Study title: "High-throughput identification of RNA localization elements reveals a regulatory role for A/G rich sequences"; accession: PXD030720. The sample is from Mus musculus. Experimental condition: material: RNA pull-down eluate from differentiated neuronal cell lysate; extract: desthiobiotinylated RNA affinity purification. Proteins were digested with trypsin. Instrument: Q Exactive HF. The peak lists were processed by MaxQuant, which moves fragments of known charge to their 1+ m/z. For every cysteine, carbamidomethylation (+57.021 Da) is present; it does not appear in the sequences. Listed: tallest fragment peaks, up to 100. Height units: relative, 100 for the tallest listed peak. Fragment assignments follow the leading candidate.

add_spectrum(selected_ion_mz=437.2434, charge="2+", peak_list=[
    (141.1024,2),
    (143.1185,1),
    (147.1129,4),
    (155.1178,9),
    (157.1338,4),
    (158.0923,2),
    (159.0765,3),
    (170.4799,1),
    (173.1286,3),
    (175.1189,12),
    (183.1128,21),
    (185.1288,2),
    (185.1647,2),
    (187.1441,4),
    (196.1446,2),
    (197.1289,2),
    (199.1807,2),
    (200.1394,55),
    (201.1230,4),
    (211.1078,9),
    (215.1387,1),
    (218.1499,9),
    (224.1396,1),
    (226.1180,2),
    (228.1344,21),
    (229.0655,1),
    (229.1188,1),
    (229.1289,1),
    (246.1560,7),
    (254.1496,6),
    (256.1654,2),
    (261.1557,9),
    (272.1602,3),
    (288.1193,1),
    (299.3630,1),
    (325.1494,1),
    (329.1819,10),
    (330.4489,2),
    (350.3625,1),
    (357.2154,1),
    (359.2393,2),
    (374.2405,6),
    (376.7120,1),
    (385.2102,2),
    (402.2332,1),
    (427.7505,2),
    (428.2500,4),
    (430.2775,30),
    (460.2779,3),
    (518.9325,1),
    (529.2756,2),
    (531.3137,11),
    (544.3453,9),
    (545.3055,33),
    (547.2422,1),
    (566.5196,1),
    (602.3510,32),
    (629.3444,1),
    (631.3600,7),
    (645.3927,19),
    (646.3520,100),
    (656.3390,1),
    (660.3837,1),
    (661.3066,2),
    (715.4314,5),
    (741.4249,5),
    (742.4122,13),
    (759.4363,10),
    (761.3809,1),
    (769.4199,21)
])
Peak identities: y1+ +R at 175.1189 | y2+ +A at 246.1560 | y3+ +I at 359.2393 | y4+ +A at 430.2775 | y5+ +D at 545.3055 | y6+ +T at 646.3520 | y7+ +L at 759.4363 | b2+ +NL at 228.1344 | b3+ +T at 329.1819 | y1-NH3+ at 158.0923 | y2-NH3+ at 229.1289 | y7-H2O+ at 741.4249 | y7-NH3+ at 742.4122 | b2-NH3+ at 211.1078 | a2+ at 200.1394 | internal-AI-CO at 157.1338 | internal-AI at 185.1288 | internal-LT-CO at 187.1441 | internal-LT-H2O at 197.1289 | internal-LT at 215.1387 | internal-AIA at 256.1654 | internal-TDA at 288.1193
What it could be:
1) NLTDAIAR: secure, 99%
PTMs: none
Chemical formula: C36H64N12O13
Monoisotopic mass: 872.4716 Da
Mass error: +0.8 ppm
Protein: Enhancer of mRNA-decapping protein 4 (Edc4, Q3UJB9)
Protein positions: 1098-1105
Taxon: Mus musculus
Neutral mass: 872.472 Da